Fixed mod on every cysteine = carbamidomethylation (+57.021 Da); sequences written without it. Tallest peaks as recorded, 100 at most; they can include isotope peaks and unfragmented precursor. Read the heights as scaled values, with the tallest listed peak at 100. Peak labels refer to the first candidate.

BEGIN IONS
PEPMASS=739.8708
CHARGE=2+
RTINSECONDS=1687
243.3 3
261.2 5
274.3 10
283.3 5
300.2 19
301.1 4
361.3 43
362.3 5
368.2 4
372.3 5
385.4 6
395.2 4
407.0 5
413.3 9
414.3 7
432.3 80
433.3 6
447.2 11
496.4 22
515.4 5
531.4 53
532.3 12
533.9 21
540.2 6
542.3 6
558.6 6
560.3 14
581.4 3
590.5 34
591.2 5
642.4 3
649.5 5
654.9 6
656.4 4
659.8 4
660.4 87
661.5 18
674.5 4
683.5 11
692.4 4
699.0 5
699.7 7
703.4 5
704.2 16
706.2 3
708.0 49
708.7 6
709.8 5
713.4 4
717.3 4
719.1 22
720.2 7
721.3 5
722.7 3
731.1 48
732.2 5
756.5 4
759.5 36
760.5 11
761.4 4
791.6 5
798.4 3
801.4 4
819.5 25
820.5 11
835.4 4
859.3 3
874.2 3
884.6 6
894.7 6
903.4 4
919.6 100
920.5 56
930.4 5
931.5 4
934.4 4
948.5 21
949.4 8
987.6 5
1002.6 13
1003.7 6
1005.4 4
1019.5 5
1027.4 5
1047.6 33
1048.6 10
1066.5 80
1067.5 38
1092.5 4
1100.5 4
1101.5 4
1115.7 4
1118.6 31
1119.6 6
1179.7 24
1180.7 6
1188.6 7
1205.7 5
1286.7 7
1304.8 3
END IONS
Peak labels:
274.3: y2
361.3: y3
432.3: y4
531.4: y5
660.4: y6
759.5: y7
919.6: y8
1066.5: y9
533.9: y9(2+)
1179.7: y10
590.5: y10(2+)
683.5: y12(2+)
300.2: b3
413.3: b4
560.3: b5
819.5: b7
948.5: b8
1047.6: b9
1118.6: b10
1205.7: b11
1304.8: b12
642.4: y6-18
542.3: b5-18
801.4: b7-18
930.4: b8-18
1286.7: b12-18
385.4: a4
692.4: a6
1019.5: a9
731.1: precursor-18(2+)
362.3: y3 iso1
433.3: y4 iso1
661.5: y6 iso1
760.5: y7 iso1
820.5: b7 iso1
920.5: y8 iso1
931.5: b8-18 iso1
949.4: b8 iso1
1048.6: b9 iso1
1067.5: y9 iso1
1119.6: b10 iso1
1180.7: y10 iso1
Candidates:
1. IGELM[Oxidation]CVEVASVR: very high
Elemental formula: C61H107N17O21S2 | Monoisotopic mass: 1477.7269 Da | Matched intensity: 72% | Bond coverage: 11 of 12 | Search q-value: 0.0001 | Measured neutral mass: 1477.727 Da | Order not fixed by the main ion series: G2-E3

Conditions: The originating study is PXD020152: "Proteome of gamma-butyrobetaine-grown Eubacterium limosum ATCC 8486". Derived from Eubacterium limosum. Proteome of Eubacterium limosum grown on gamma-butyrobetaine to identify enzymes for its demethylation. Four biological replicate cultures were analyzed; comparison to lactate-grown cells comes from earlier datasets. Sample details: strain: ATCC 8486; genome: CP019962.1; material: cells; treatment: gamma-butyrobetaine as growth substrate; dose: 50 mM; medium: defined anaerobic low salt medium. Proteolysis: trypsin. Data acquired on Orbitrap Fusion. Fragment tolerance: 0.5 m/z.